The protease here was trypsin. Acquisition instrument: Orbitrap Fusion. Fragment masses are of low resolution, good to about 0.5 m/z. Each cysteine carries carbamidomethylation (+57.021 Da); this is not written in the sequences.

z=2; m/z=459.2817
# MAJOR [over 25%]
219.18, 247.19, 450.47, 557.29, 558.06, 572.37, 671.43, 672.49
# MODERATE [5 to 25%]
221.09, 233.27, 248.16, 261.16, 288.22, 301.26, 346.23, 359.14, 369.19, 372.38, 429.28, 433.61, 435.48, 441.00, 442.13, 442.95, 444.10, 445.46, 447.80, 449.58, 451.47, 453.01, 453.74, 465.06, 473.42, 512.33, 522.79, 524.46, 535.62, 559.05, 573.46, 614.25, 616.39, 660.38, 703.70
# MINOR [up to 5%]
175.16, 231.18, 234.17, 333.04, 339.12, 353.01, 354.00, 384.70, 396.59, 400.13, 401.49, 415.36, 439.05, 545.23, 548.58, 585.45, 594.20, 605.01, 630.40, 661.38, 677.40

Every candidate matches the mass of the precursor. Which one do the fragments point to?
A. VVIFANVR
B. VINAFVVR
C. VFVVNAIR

The answer is C, VFVVNAIR.

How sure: confident, 99%
Peak labels: 175.16 (y1) | 219.18 (a2) | 247.19 (b2) | 288.22 (y2) | 346.23 (b3) | 450.47 (precursor-18^2) | 473.42 (y4) | 572.37 (y5) | 573.46 (y5 iso1) | 630.40 (b6) | 671.43 (y6) | 672.49 (y6 iso1)